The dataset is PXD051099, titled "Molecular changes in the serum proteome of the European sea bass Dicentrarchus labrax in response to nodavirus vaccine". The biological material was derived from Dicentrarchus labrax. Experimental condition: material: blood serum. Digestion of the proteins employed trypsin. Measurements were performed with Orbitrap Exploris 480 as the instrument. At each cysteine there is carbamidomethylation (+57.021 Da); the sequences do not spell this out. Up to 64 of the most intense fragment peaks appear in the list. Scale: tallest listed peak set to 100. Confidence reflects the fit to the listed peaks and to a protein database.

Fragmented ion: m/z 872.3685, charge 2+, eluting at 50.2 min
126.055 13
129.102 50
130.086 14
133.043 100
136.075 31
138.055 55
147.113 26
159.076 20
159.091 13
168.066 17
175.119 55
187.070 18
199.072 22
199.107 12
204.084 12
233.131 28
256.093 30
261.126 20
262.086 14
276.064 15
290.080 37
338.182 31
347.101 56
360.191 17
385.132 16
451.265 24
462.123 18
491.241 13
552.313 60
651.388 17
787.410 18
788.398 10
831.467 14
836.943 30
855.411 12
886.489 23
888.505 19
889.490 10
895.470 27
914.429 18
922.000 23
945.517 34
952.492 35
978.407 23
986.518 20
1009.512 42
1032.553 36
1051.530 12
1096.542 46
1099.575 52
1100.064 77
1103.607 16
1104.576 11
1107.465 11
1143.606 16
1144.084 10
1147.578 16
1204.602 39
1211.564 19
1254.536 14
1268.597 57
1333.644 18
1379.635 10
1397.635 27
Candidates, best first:
  DACEGDSGGPM[Oxidation]VTLYR, 99%
PTMs: oxidation on M11; Calculated monoisotopic mass: 1742.7240 Da; Explained intensity: 47%; Bonds covered: 13 of 15; From protein: Vitamin K-dependent protein C (proca, A0A8P4KGN8); Protein positions: 374-389; Taxon: Dicentrarchus labrax; Neutral mass: 1742.722 Da; Stretches of unproven order: D1-A2, P10-M11
Fragment assignments: 133.043 (imm(C(cam))); 136.075 (imm(Y)); 159.076 (a2); 175.119 (y1); 187.070 (b2); 338.182 (y2); 347.101 (b3); 451.265 (y3); 552.313 (y4); 651.388 (y5); 831.467 (y7-CH4SO); 895.470 (y7); 945.517 (y9-CH4SO); 952.492 (y8); 1009.512 (y9); 1096.542 (y10); 1147.578 (y11-CH4SO); 1204.602 (y12-CH4SO); 1211.564 (y11); 1268.597 (y12); 1333.644 (y13-CH4SO); 1379.635 (y13-H2O); 1397.635 (y13)